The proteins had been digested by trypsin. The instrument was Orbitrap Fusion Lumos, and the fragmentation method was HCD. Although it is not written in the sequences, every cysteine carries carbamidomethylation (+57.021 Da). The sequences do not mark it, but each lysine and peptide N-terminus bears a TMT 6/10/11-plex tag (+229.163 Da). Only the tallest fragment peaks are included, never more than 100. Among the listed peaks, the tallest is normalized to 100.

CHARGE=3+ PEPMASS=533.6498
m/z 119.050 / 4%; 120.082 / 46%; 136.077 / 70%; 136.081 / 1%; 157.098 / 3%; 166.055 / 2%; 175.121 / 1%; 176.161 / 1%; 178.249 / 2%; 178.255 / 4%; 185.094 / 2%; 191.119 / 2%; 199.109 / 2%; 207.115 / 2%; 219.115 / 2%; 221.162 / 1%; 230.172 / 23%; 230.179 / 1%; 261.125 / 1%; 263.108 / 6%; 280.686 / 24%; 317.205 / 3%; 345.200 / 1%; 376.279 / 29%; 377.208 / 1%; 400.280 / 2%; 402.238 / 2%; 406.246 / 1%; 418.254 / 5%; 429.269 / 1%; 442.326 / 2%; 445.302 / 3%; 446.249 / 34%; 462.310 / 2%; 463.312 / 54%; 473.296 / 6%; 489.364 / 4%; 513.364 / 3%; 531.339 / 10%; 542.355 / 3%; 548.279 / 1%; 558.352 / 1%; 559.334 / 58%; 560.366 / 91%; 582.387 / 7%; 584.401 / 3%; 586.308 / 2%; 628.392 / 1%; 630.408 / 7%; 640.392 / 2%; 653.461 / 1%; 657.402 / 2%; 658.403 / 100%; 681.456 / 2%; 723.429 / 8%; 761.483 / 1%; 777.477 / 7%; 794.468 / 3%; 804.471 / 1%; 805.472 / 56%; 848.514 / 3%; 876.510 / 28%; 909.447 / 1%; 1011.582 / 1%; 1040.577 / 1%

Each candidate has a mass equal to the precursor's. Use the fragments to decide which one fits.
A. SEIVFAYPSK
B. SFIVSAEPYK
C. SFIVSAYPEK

Select A (SEIVFAYPSK).

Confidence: 99%
Ion assignments:
  120.082 immonium F
  136.077 immonium Y
  157.098 int(PS-CO)
  185.094 int(PS)
  191.119 int(FA-CO)
  219.115 int(FA)
  230.172 whole tag
  261.125 int(YP)
  280.686 y3 2+
  317.205 b1
  376.279 y1
  418.254 a2
  445.302 y2-H2O
  446.249 b2
  463.312 y2
  531.339 a3
  542.355 y3-H2O
  559.334 b3
  560.366 y3
  630.408 a4
  640.392 b4-H2O
  658.403 b4
  723.429 y4
  777.477 a5
  794.468 y5
  805.472 b5
  848.514 a6
  876.510 b6